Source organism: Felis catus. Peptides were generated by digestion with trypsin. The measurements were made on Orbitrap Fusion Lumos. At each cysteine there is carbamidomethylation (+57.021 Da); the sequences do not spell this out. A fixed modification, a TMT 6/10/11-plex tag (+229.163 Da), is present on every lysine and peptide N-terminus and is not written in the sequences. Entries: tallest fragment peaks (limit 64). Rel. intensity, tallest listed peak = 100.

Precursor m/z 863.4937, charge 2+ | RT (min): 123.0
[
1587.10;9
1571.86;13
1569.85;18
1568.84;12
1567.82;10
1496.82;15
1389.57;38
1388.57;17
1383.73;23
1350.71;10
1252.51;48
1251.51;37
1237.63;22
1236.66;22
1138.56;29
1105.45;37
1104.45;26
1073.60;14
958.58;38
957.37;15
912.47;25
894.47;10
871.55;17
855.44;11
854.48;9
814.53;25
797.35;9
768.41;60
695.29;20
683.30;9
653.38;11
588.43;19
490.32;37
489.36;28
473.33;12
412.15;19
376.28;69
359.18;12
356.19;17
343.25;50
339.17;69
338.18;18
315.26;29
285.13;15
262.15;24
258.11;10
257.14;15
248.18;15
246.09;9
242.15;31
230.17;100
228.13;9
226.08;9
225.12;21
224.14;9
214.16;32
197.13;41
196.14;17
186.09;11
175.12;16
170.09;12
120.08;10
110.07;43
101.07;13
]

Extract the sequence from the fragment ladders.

For the precursor at m/z 863.4937 in charge state 2+, the neutral mass is 1724.973 Da.

Series: y; read from: C-terminus; start: water plus a proton (19.018):
y1 376.28: +357.26 = K(+229.16)
y2 489.36: +113.08 = L/I
y3 588.43: +99.07 = V
y5 814.53: +226.10 = possibly E + P (order not shown)
y6 871.55: +57.02 = G
y7 958.58: +87.03 = S
y8 1073.60: +115.02 = D
y9 1236.66: +163.06 = Y
y10 1383.73: +147.07 = F
Difference between MH+ and the last y ion: 342.25 = L/I with the terminal +229.16

b ladder (N-terminus first), start = proton (1.007):
b1 343.25: +342.24 = L/I with the terminal +229.16
b2 490.32: +147.07 = F
b3 653.38: +163.06 = Y
b4 768.41: +115.03 = D
b5 855.44: +87.03 = S
b6 912.47: +57.03 = G
b8 1138.56: +226.09 = possibly E + P (order not shown)
b9 1237.63: +99.07 = V
b10 1350.71: +113.08 = L/I
End of the b ladder to MH+ - H2O: 357.26 = K(+229.16)

Reading, N- to C-terminus: LFYDSG[gap 226.09]VLK (unresolved stretches are given as masses). Leu and Ile weigh the same, so both are written L.

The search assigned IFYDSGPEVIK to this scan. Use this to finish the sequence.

PE accounts for the 226.09 gap (calc. 226.095).
Peptide mass: 1724.975 Da (calculated).

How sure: 99%
Peak identities:
F immonium	120.08
intact tag	230.17
a1	315.26
b1	343.25
y1	376.28
y2	489.36
b2	490.32
y3	588.43
b3	653.38
b4	768.41
y5	814.53
precursor-H2O++	854.48
b5	855.44
y6	871.55
b6	912.47
y7	958.58
y8	1073.60
b8	1138.56
y9	1236.66
b9	1237.63
b10	1350.71
y10	1383.73